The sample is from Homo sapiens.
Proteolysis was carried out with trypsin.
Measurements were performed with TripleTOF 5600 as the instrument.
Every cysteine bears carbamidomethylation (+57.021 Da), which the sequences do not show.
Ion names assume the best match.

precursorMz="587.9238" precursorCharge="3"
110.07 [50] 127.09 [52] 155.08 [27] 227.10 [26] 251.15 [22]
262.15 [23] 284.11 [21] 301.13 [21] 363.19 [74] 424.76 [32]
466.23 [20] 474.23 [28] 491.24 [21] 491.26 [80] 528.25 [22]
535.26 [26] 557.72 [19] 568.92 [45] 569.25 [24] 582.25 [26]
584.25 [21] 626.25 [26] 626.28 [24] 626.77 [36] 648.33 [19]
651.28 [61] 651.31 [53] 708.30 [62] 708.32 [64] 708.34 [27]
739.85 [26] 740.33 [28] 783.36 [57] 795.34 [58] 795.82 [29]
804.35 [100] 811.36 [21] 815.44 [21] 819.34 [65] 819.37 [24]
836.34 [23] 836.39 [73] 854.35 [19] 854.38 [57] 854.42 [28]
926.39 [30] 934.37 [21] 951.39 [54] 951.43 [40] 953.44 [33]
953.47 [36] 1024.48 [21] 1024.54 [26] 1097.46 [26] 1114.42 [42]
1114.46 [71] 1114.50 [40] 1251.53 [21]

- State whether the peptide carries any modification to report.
  No, none to report.

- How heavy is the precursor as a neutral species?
  It is 1760.750 Da, since (m/z − 1.00728) × 3 gives that value.

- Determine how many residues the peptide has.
  Peptide length = 15 residues.

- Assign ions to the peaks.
  immonium H 110.07; a2 127.09; b2 155.08; PE internal 227.10; LH internal 251.15; y2 262.15; HY internal 301.13; y3 363.19; y4-NH3 474.23; y4 491.26; NLHY internal 528.25; parent-NH3+++ 582.25; y10++ 626.25; y5 651.28; y6 708.32; y13-H2O++ 795.34; y13-NH3++ 795.82; y13++ 804.35; b7 811.36; y7-NH3 819.34; b8 926.39; y8-NH3 934.37; y8 951.39; y9 1114.46; y10 1251.53

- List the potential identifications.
    GPENLHYDQGCQTSR (prob. 0.99)

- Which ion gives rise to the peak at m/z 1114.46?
  The peak at m/z 1114.46 is assigned to y9, which represents the last 9 residues (YDQGCQTSR), charge 1+.

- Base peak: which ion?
  At m/z 804.35 the ion is y13++, which denotes the last 13 residues (ENLHYDQGCQTSR), charge 2+.